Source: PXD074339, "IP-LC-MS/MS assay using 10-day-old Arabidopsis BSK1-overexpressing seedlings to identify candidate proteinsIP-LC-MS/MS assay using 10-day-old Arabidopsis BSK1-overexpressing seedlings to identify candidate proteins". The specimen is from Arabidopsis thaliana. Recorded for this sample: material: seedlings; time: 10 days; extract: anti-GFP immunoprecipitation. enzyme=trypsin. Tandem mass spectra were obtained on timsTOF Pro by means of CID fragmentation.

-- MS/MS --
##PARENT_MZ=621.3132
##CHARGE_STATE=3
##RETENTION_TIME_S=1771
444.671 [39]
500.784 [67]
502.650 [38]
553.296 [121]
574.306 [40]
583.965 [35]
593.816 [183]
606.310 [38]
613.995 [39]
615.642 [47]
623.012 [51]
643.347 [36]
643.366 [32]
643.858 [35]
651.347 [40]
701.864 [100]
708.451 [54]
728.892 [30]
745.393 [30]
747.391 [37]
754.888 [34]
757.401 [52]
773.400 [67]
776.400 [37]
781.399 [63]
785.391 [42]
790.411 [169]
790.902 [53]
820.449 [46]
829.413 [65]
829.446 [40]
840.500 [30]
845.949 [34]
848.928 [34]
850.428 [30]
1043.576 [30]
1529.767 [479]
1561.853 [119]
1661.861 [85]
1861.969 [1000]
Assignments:
757.401 y9
593.816 y12++ +WSR
643.347 y13++ +V
1529.767 y15 +ED
829.413 y16++ +K
615.642 prec-NH3+++
Top candidate: [Carbamidomethyl]-FKEDVWSRPGGGGGISR 0.25 / FK[Carbamidomethyl]EDVWSRPGGGGGISR 0.10 / something unlisted 0.65
The fragments leave the site open.
Measured neutral mass: 1860.918 Da